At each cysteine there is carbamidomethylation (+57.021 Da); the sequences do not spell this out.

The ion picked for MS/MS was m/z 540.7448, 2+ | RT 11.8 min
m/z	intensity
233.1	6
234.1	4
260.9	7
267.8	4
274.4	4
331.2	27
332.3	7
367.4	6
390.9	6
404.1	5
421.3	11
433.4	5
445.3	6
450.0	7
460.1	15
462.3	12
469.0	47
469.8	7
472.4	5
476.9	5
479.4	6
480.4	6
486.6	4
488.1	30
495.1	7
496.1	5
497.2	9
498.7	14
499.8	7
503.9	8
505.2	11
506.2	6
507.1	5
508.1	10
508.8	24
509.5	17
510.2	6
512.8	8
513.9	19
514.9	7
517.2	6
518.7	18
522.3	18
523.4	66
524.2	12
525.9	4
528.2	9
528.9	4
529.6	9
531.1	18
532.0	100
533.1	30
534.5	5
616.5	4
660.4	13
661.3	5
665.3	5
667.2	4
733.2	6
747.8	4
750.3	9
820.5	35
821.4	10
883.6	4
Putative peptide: M[+15.9949]LCQSNPSK
Posterior probability: 99%
Modified residues: oxidation on M1
Chemical formula: C42H73N13O16S2
Theoretical neutral mass: 1079.4740 Da
Error: +1.0 ppm
Explained intensity: 28%
Backbone bonds with an ion: 4 of 8
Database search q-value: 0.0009
Precursor neutral mass: 1079.475 Da
Order taken from the database: M1-L2, Q4-S5, P7-K9
Annotation: 233.1 = a2; 331.2 = y3; 421.3 = b3; 445.3 = y4; 532.0 = p-H2O^2; 660.4 = y6; 661.3 = y6 iso1; 750.3 = b6; 820.5 = y7; 821.4 = y7 iso1

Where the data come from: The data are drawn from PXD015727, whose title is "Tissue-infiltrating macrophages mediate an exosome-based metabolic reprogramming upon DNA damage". Organism(s): Mus musculus. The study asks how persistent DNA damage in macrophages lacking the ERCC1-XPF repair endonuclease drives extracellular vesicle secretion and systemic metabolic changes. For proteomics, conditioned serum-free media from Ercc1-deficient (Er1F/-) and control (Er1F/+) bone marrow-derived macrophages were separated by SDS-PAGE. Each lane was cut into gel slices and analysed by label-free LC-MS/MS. The proteins had been digested by trypsin. The spectra were recorded on LTQ Orbitrap. Fragment masses are of low resolution, good to about 0.5 m/z.